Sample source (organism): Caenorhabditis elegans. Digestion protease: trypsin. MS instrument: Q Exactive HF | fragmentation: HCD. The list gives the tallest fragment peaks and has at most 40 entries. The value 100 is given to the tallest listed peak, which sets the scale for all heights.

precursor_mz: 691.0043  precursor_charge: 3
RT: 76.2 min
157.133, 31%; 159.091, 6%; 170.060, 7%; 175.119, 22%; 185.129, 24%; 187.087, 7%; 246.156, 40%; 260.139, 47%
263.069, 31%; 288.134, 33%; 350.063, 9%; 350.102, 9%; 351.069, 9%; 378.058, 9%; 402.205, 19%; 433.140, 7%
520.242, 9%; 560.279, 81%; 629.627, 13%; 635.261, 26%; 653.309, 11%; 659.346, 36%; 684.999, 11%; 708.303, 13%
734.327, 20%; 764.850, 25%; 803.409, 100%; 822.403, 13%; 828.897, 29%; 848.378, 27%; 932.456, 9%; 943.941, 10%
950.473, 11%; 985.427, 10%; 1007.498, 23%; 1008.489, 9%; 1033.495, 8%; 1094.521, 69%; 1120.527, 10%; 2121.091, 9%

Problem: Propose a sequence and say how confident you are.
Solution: IATEKLEEATHNVDESER - 0.99

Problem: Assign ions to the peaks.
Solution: 157.13 is a2+, 175.12 is y1+, 185.13 is b2+, 520.24 is y4+, 629.63 is y16+++, 635.26 is y5+, 653.31 is y17+++, 685.00 is parent-H2O+++, 708.30 is y12++, 734.33 is y6+, 764.85 is y13++, 828.90 is y14++, 848.38 is y7+, 943.94 is y16++, 985.43 is y8+